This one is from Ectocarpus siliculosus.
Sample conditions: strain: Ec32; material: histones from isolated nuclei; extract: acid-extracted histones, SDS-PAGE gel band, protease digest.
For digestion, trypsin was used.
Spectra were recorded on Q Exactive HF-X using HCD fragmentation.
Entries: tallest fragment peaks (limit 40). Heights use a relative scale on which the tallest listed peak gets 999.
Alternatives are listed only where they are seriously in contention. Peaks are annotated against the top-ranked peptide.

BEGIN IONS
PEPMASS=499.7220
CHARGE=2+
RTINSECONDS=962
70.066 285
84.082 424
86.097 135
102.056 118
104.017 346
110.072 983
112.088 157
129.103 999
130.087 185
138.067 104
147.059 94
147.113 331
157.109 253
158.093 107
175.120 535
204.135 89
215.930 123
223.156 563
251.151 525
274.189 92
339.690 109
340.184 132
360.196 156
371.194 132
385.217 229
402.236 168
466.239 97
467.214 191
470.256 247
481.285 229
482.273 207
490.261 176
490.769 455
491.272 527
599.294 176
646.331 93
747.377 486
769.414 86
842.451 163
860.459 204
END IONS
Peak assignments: no ion series assigned
Proposed sequence: unassigned
Observed mass: 997.429 Da